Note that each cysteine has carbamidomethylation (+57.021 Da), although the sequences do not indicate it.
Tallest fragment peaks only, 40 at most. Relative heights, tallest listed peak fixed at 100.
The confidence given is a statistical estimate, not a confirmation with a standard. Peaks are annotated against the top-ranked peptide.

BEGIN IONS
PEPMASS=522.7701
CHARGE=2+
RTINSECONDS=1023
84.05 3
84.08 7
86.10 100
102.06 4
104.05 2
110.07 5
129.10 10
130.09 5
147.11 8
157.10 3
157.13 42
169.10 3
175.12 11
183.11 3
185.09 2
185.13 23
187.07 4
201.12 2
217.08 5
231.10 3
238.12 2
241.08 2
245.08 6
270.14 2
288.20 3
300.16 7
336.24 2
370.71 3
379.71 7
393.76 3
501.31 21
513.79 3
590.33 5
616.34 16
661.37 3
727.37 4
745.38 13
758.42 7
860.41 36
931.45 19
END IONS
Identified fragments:
84.05 imm(E-H2O)
86.10 imm(L/I)
102.06 imm(E)
129.10 GV-CO internal
157.10 GV internal
157.13 a2
175.12 y1
185.13 b2
187.07 AD internal
217.08 DE-CO internal
245.08 DE internal
288.20 y2
300.16 b3
501.31 y5
616.34 y6
727.37 y7-H2O
745.38 y7
860.41 y8
931.45 y9
Suggested sequence: LADEDGGVIR
P(correct): 99%
Other candidates: none in contention
Modifications: none
Molecular formula: C43H73N13O17
Theoretical neutral mass: 1043.5247 Da
Error: +0.9 ppm
Explained intensity: 80%
Bonds covered: 7 of 9
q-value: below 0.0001
Taxon: Myxococcus xanthus

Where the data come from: Sample species: Myxococcus xanthus DK 1622. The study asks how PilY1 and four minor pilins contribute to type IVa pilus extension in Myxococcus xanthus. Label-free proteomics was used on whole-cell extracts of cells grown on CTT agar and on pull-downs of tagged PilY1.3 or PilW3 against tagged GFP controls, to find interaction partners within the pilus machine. Sample details: strain: DK1622 derivative. Cleaved with trypsin. Measurements were performed with Q Exactive as the instrument.